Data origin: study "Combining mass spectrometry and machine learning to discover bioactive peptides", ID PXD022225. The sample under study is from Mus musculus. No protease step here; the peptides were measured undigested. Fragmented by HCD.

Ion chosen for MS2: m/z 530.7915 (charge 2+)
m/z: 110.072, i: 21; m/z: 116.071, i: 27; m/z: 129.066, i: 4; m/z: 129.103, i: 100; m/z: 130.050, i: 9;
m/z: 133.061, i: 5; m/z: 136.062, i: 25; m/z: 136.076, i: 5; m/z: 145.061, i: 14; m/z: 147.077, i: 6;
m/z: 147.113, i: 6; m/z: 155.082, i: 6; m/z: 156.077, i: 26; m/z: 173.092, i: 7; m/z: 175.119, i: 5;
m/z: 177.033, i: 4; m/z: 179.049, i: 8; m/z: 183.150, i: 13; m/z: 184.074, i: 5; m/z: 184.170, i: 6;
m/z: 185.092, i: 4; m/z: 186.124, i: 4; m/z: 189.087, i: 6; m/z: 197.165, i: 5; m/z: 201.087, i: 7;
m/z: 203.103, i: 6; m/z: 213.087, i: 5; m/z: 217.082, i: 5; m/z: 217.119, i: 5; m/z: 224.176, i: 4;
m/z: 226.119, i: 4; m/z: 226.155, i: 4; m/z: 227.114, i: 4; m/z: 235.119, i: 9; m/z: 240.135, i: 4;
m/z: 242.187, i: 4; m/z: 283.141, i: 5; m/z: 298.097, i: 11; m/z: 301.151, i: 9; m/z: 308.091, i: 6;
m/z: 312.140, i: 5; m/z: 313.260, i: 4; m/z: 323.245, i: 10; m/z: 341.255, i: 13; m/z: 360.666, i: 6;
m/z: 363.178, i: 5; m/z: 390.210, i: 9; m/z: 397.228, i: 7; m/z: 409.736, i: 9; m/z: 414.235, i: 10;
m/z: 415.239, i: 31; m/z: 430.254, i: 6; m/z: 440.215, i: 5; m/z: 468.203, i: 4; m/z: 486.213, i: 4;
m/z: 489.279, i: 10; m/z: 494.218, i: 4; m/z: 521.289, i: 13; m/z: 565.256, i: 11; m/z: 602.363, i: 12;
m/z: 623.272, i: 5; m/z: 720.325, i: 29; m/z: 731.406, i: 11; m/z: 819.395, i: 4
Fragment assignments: y6 at 720.325 | y1 at 156.077 | imm(H) at 110.072 | b3 at 341.255 | int(PHQMA) at 565.256 | b3-H2O at 323.245 | y6(2+) at 360.666 | y5 at 623.272 | int(PHQ) at 363.178 | y5(2+) at 312.140 | b2-H2O at 224.176 | y7 at 819.395 | b2 at 242.187 | y4-H2O at 468.203 | a3 at 313.260 | y4 at 486.213 | y2 at 227.114 | int(PHQM) at 494.218
Peptide: KLVPHQMAH
Chance of being right: 99%
Modified residues: none; Formula: C47H77N15O11S; Error: +3.5 ppm; Matched intensity: 26%; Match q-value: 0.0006; Measured neutral mass: 1059.568 Da; Order taken from the database: K1-L2, Q6-M7